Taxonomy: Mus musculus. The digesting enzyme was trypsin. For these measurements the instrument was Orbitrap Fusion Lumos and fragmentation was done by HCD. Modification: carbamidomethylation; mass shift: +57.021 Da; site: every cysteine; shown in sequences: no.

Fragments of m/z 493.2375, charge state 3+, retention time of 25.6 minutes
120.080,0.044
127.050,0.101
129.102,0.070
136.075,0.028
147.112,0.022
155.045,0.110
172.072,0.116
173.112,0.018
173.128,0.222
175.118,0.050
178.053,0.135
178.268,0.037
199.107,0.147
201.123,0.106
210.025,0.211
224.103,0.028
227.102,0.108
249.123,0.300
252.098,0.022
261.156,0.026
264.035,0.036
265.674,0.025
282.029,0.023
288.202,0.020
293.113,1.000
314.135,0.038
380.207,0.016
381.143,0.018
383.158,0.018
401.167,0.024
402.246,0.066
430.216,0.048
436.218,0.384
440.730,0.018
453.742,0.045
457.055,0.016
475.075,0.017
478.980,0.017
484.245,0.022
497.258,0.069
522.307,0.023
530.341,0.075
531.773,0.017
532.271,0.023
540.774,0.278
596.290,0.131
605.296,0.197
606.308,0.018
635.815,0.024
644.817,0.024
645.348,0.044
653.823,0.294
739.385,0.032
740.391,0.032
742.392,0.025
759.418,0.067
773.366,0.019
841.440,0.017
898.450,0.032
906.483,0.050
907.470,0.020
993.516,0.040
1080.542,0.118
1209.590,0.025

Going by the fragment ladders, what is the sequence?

For precursor m/z 493.2375 and charge 3+: neutral mass 1476.691 Da.

The y-ion series, read from the C-terminus, with a start of 19.018 (water plus a proton):
y1 175.118: +156.100 = R
y2 288.202: +113.084 = L/I
y3 402.246: +114.044 = N
y4 530.341: +128.095 = K
y6 759.418: +229.077 = a gap consistent with D + N
y7 906.483: +147.065 = F
y8 993.516: +87.033 = S
y9 1080.542: +87.026 = S
y10 1209.590: +129.048 = E
Step from the last y ion to MH+: 268.11 = a gap consistent with H + M

Partial sequence: {268.11}ESSF{229.077}KNLR. Leu and Ile weigh the same, so both are written L.

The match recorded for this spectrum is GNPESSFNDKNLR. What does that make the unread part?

- GNP: calculated 268.117, observed 268.11
- ND: calculated 229.070, observed 229.077
Calculated mass 1476.696 Da; observed 1476.691 Da.

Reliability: confident
Interpreted peaks:
| m/z | ion |
|---|---|
| 120.08 | imm. F |
| 155.05 | b2-NH3 |
| 172.07 | b2 |
| 175.12 | y1 |
| 252.10 | b3-NH3 |
| 265.67 | y4 2+ |
| 288.20 | y2 |
| 314.14 | internal PES |
| 380.21 | y6 2+ |
| 381.14 | b4-NH3 |
| 401.17 | internal PESS |
| 402.25 | y3 |
| 436.22 | y11 3+ |
| 453.74 | y7 2+ |
| 497.26 | y8 2+ |
| 530.34 | y4 |
| 531.77 | y9-H2O 2+ |
| 540.77 | y9 2+ |
| 596.29 | y10-H2O 2+ |
| 605.30 | y10 2+ |
| 644.82 | y11-H2O 2+ |
| 653.82 | y11 2+ |
| 742.39 | y6-NH3 |
| 759.42 | y6 |
| 906.48 | y7 |
| 993.52 | y8 |
| 1080.54 | y9 |
| 1209.59 | y10 |